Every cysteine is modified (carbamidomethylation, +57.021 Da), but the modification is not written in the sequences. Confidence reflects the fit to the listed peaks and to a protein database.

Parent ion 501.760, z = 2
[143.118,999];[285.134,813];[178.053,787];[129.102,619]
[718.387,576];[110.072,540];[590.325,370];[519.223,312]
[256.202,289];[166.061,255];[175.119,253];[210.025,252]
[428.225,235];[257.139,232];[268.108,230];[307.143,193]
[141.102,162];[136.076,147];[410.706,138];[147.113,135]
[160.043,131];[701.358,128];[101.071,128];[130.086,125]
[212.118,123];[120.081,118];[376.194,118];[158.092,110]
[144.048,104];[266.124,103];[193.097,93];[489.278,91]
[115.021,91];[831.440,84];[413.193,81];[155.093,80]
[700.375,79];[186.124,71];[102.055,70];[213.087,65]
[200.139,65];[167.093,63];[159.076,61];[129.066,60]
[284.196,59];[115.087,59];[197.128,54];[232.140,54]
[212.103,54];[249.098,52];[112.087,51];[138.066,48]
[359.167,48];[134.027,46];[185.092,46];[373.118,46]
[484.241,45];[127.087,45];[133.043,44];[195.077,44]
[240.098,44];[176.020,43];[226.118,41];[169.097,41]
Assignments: 175.119 = y1 +R, 376.194 = y4 +GGS, 489.278 = y5 +I, 590.325 = y6 +T, 718.387 = y7 +Q, 428.225 = y8(2+) +H, 285.134 = b2 +FH, 413.193 = b3 +Q, 158.092 = y1-NH3, 359.167 = y4-NH3, 700.375 = y7-H2O, 701.358 = y7-NH3, 257.139 = a2, 101.071 = Q immonium, 110.072 = H immonium, 112.087 = R-NH3 immonium, 120.081 = F immonium
Putative peptide: FHQTIGGSR
ID confidence: confident
Bond coverage: 6 of 8
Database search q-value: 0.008

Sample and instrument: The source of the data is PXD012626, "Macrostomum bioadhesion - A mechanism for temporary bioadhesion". The sample was prepared from Macrostomum lignano. Sample details: strain: DV1; material: adhesive footprints. Proteolytic enzyme: trypsin. Instrument and fragmentation method: Q Exactive, HCD.